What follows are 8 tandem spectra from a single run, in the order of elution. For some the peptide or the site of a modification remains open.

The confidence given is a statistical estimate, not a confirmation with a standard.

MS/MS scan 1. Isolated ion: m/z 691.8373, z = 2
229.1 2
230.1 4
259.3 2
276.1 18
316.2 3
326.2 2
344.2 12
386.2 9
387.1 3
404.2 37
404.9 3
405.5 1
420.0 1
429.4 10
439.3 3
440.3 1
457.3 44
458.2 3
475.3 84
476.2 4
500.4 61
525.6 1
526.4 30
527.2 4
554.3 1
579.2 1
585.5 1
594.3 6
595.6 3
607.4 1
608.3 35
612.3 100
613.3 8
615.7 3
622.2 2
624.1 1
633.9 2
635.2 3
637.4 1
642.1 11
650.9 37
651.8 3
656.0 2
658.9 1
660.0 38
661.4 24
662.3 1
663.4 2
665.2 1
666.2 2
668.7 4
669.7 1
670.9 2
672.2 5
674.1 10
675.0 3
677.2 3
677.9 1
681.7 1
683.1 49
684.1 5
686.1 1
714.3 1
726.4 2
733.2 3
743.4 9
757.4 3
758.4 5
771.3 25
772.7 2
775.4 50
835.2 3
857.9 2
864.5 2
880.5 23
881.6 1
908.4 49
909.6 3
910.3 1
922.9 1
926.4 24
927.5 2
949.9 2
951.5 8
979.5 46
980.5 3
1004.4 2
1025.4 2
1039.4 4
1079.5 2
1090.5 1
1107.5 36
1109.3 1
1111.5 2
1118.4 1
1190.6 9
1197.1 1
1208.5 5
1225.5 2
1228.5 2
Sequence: (+229.16)-NLC(+47.98)YHAQTR
Est. probability: 90%
Cleavages seen: 8 of 8; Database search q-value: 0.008; Protein's organism: Homo sapiens; Neutral mass: 1381.660 Da
Matched peaks: y2 at 276.1, y3 at 404.2, y4 at 475.3, y5 at 612.3, y6 at 775.4, y7 at 926.4, y8 at 1039.4, b1 at 344.2, b2 at 457.3, b3 at 608.3, b4 at 771.3, b5 at 908.4, b6 at 979.5, b7 at 1107.5, b8 at 1208.5, y3-H2O at 386.2, y5-H2O at 594.3, y6-H2O at 757.4, y6-NH3 at 758.4, b2-H2O at 439.3, b8-H2O at 1190.6, a1 at 316.2, a2 at 429.4, a4 at 743.4, a5 at 880.5, a6 at 951.5, a7 at 1079.5, precursor-H2O²⁺ at 683.1, y4 iso1 at 476.2, y5 iso1 at 613.3, b5 iso1 at 909.6, y7 iso1 at 927.5, b6 iso1 at 980.5

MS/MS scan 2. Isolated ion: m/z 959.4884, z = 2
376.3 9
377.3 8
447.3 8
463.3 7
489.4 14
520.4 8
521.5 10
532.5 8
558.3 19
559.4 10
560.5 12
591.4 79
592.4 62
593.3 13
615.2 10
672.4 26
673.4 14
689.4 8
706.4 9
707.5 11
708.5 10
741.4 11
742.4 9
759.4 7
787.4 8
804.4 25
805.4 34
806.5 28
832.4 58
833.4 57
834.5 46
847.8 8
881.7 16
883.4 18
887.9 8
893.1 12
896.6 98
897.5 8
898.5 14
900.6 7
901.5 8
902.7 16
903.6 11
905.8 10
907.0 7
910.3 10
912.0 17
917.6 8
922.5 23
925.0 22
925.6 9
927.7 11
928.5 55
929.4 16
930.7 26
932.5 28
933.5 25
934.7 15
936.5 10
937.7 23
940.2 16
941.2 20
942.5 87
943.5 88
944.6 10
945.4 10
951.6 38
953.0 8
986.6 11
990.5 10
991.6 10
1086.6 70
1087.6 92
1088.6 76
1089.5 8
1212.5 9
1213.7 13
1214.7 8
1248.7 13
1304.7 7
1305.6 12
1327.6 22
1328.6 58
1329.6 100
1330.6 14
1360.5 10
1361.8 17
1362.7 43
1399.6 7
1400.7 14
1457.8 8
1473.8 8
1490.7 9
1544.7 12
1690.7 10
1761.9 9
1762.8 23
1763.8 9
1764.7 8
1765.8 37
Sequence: (+229.16)-SLQGGC(+57.02)PGPEDAGSK(+229.16)
Est. probability: 90%
Cleavages seen: 9 of 14; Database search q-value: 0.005; Protein's organism: Homo sapiens; Neutral mass: 1916.962 Da; Termini: one end was not made by the enzyme
Matched peaks: y1 at 376.3, y2 at 463.3, y3 at 520.4, y4 at 591.4, y5 at 706.4, y7 at 932.5, y9 at 1086.6, y12 at 1360.5, b3 at 558.3, b5 at 672.4, b6 at 832.4, b8 at 986.6, b10 at 1212.5, b11 at 1327.6, y5-NH3 at 689.4, a6 at 804.4, a7 at 901.5, b5 iso1 at 673.4

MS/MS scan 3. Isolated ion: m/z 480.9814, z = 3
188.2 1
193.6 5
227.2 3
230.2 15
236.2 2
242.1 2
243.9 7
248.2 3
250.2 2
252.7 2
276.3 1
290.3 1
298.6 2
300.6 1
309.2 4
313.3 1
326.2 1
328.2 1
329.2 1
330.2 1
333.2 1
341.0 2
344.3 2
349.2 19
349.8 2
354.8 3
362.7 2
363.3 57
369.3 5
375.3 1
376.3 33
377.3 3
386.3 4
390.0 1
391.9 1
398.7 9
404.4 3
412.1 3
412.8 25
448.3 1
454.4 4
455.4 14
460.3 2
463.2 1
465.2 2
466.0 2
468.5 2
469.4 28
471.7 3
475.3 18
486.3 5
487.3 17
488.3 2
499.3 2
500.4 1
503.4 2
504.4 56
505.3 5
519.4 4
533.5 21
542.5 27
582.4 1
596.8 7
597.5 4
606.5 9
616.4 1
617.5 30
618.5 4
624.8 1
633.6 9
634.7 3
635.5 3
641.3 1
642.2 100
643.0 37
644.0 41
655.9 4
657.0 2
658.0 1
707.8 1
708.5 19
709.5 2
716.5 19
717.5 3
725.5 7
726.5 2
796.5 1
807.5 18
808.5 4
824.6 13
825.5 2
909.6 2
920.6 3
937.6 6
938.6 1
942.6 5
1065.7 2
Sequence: (+229.16)-RLPEVIQK(+229.16)
Est. probability: 99%
Cleavages seen: 6 of 7; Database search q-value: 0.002; Protein's organism: Homo sapiens; Neutral mass: 1439.922 Da; Termini: one end was not made by the enzyme
Matched peaks: y1 at 376.3, y2 at 504.4, y3 at 617.5, y3²⁺ at 309.2, y4 at 716.5, y6 at 942.6, b1 at 386.3, b1²⁺ at 193.6, b4 at 725.5, b4²⁺ at 363.3, b5 at 824.6, b5²⁺ at 412.8, b6 at 937.6, b6²⁺ at 469.4, b7²⁺ at 533.5, y2-H2O at 486.3, y2-NH3 at 487.3, y7-H2O²⁺ at 519.4, b4-NH3 at 708.5, b5-NH3 at 807.5, b6-NH3 at 920.6, precursor-H2O³⁺ at 475.3, y1 iso1 at 377.3, y2-NH3 iso1 at 488.3, y2 iso1 at 505.3, y3 iso1 at 618.5, b4-NH3 iso1 at 709.5, y4 iso1 at 717.5, b4 iso1 at 726.5, b5-NH3 iso1 at 808.5, b5 iso1 at 825.5, b6 iso1 at 938.6

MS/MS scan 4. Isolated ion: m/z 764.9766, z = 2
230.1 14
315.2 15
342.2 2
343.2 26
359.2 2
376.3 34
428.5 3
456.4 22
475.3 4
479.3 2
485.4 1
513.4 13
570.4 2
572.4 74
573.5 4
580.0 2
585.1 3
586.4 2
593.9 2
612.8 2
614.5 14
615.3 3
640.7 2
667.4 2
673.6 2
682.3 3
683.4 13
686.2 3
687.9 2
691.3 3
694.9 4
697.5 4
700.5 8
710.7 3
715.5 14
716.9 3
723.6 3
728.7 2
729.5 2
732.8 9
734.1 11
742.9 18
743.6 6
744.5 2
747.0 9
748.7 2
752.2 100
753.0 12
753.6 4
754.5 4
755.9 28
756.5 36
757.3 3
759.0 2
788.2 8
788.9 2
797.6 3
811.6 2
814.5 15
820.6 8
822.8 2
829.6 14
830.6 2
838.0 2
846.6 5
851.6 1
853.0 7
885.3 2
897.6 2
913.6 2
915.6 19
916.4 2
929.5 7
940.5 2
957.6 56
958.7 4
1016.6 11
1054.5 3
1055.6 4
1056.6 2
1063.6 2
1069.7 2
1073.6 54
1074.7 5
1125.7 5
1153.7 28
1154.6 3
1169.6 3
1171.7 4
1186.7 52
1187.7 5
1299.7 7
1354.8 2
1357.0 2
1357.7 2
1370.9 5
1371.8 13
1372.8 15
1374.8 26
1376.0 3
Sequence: (+229.16)-IIGTTNQPVK(+229.16)
Est. probability: 99%
Cleavages seen: 9 of 9; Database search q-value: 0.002; Protein's organism: Homo sapiens; Neutral mass: 1527.939 Da; Termini: one end was not made by the enzyme
Matched peaks: y1 at 376.3, y2 at 475.3, y3 at 572.4, y4 at 700.5, y5 at 814.5, y6 at 915.6, y7 at 1016.6, y8 at 1073.6, y9 at 1186.7, y9²⁺ at 593.9, b1 at 343.2, b2 at 456.4, b3 at 513.4, b4 at 614.5, b5 at 715.5, b6 at 829.6, b7 at 957.6, b8 at 1054.5, b9 at 1153.7, y1-NH3 at 359.2, y4-NH3 at 683.4, y5-NH3 at 797.6, y8-H2O at 1055.6, b5-H2O at 697.5, b7-NH3 at 940.5, a1 at 315.2, a2 at 428.5, a3 at 485.4, a4 at 586.4, a7 at 929.5, a9 at 1125.7, precursor-H2O²⁺ at 756.5, y3 iso1 at 573.5, b4 iso1 at 615.3, b6 iso1 at 830.6, b7 iso1 at 958.7, y8 iso1 at 1074.7, b9 iso1 at 1154.6, y9 iso1 at 1187.7

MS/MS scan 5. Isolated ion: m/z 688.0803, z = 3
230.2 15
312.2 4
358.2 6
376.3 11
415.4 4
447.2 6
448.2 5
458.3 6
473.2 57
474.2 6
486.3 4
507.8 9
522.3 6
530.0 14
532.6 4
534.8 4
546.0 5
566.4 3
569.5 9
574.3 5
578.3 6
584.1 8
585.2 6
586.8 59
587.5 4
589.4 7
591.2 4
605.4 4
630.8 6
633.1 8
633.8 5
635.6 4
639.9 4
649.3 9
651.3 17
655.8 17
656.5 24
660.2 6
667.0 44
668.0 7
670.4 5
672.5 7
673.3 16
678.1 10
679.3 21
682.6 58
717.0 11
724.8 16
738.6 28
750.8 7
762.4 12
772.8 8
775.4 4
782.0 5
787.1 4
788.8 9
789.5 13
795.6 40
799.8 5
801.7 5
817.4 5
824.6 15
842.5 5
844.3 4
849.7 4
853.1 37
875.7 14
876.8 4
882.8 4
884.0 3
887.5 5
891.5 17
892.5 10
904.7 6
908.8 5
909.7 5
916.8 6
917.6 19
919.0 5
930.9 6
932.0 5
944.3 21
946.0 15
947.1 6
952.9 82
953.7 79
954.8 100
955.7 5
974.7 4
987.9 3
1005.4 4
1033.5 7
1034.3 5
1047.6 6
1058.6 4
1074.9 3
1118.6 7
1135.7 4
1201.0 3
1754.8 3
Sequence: (+229.16)-QGAYLEINK(+229.16)NPK(+229.16)
Est. probability: 99%
Cleavages seen: 11 of 11; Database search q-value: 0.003; Protein's organism: Homo sapiens; Neutral mass: 2061.219 Da; Termini: one end was not made by the enzyme
Matched peaks: y1 at 376.3, y2 at 473.2, y4 at 944.3, y5 at 1058.6, y5²⁺ at 530.0, y6²⁺ at 586.8, y7²⁺ at 651.3, y9²⁺ at 788.8, y10²⁺ at 824.6, y11²⁺ at 853.1, b3 at 486.3, b4 at 649.3, b5 at 762.4, b6 at 891.5, b8 at 1118.6, b9²⁺ at 738.6, b10²⁺ at 795.6, a3 at 458.3, y2 iso1 at 474.2, b6 iso1 at 892.5

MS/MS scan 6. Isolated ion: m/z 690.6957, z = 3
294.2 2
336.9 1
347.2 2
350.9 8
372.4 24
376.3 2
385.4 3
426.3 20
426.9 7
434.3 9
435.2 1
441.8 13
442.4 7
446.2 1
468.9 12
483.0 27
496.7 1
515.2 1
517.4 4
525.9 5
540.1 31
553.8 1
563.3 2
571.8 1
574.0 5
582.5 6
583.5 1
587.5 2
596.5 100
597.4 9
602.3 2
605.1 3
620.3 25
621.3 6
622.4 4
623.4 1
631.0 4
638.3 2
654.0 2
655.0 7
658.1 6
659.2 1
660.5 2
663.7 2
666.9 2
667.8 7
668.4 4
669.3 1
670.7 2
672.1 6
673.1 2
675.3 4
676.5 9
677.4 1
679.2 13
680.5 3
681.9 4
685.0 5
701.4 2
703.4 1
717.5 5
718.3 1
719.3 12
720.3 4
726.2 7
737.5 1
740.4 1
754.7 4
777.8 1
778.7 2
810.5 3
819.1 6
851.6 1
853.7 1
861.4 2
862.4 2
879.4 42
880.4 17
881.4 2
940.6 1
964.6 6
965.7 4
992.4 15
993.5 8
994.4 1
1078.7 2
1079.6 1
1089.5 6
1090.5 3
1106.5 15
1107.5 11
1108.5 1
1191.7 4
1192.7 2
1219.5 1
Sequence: (+229.16)-K(+229.16)LC(+47.98)LNIC(+57.02)VGESGDR
Est. probability: 90%
Cleavages seen: 10 of 13; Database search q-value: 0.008; Protein's organism: Homo sapiens; Neutral mass: 2069.065 Da
Matched peaks: y3 at 347.2, y4 at 434.3, y5 at 563.3, y6 at 620.3, y7 at 719.3, y8 at 879.4, y9 at 992.4, y10 at 1106.5, b2²⁺ at 350.9, b3²⁺ at 426.3, b4 at 964.6, b4²⁺ at 483.0, b5²⁺ at 540.1, b6 at 1191.7, b6²⁺ at 596.5, b7²⁺ at 676.5, b8²⁺ at 726.2, b10²⁺ at 819.1, y8-H2O at 861.4, y10-NH3 at 1089.5, y4 iso1 at 435.2, y6 iso1 at 621.3, y7 iso1 at 720.3, y8 iso1 at 880.4, b4 iso1 at 965.7, y9 iso1 at 993.5, y10-NH3 iso1 at 1090.5, y10 iso1 at 1107.5, b6 iso1 at 1192.7

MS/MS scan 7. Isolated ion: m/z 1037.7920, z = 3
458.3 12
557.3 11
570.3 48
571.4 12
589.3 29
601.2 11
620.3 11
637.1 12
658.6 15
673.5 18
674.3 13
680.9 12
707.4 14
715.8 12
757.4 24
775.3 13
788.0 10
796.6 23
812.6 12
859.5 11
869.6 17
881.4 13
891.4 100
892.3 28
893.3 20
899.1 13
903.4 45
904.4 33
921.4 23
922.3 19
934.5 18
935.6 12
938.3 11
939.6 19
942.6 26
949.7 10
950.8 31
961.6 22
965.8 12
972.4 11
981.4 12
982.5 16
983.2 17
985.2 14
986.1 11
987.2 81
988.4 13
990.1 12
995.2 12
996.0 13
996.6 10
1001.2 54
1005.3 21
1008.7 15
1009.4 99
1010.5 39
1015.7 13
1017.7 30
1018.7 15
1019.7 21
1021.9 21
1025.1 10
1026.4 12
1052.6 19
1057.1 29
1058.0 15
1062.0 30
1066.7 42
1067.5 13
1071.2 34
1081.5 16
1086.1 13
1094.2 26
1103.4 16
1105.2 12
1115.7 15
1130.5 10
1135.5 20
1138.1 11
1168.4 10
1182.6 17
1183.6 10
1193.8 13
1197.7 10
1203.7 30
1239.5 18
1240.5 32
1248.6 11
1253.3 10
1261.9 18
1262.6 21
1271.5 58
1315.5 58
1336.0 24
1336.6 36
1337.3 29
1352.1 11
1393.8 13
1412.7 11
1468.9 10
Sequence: (+229.16)-DEDYEGAPWNC(+57.02)DSC(+57.02)TFLNHPALNR as its M+1 isotope
Est. probability: 85%
Alternatives: something unlisted 15%
Cleavages seen: 10 of 23; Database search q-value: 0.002; Protein's organism: Homo sapiens; Neutral mass: 3110.354 Da (M+1 peak)
Matched peaks: y5 at 570.3, y6 at 707.4, y8 at 934.5, y9 at 1081.5, y10 at 1182.6, y19²⁺ at 1115.7, b3 at 589.3, b5 at 881.4, b6 at 938.3, b7 at 1009.4, b15²⁺ at 1015.7, b19²⁺ at 1271.5, b23²⁺ at 1468.9, y5 iso1 at 571.4, y8 iso1 at 935.6, b7 iso1 at 1010.5, y10 iso1 at 1183.6

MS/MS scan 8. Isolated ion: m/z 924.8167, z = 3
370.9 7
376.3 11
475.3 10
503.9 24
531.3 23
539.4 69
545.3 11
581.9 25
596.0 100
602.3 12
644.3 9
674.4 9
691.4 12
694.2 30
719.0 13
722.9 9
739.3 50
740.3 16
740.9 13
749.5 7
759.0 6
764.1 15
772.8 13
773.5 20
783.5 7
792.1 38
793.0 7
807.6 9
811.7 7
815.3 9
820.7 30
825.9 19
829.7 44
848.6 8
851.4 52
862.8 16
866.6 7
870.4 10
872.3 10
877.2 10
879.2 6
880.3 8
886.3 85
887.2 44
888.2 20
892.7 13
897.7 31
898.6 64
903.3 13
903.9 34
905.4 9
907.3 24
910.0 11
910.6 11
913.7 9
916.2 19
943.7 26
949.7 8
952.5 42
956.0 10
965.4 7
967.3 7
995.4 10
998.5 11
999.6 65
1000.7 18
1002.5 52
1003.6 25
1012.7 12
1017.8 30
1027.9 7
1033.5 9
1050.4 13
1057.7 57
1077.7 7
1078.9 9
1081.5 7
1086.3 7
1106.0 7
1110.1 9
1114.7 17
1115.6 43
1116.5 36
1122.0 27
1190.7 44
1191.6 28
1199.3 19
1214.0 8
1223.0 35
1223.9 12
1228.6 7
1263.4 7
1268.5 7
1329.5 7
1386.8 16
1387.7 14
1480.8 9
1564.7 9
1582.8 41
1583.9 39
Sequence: (+229.16)-EGDAHPLGALPVGTLIN(+0.98)NVESEPGR
Est. probability: 80%
Alternatives: (+229.16)-EGDAHPLGALPVGTLINN(+0.98)VESEPGR 20%
The fragments leave the site open.
Protein's organism: Homo sapiens; Neutral mass: 2771.428 Da
Matched peaks, taking the likeliest candidate: y5 at 545.3, y6 at 674.4, y9 at 1002.5, y10 at 1115.6, y11 at 1228.6, y12 at 1329.5, y15 at 1582.8, y15²⁺ at 792.1, y16²⁺ at 848.6, y20²⁺ at 1017.8, y21²⁺ at 1086.3, b3 at 531.3, b4 at 602.3, b5 at 739.3, b7²⁺ at 475.3, b8²⁺ at 503.9, b9²⁺ at 539.4, b10 at 1190.7, b10²⁺ at 596.0, b11²⁺ at 644.3, b13²⁺ at 722.9, b15²⁺ at 829.7, b16²⁺ at 886.3, b17²⁺ at 943.7, b19²⁺ at 1050.4, b20²⁺ at 1114.7, b22²⁺ at 1223.0, y8-NH3 at 870.4, b14-H2O²⁺ at 764.1, b16-H2O²⁺ at 877.2, b12²⁺ or y13²⁺ at 694.2, b12 or y13 at 1386.8, b5 iso1 at 740.3, y9 iso1 at 1003.6, y10 iso1 at 1116.5, b10 iso1 at 1191.6, y15 iso1 at 1583.9

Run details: Sample source (organism): Homo sapiens. The sample: fraction: 17. Peptides were generated by digestion with trypsin. Instrument and fragmentation method: Orbitrap Fusion Lumos, CID. MS2 resolution: low (0.5 m/z tolerance).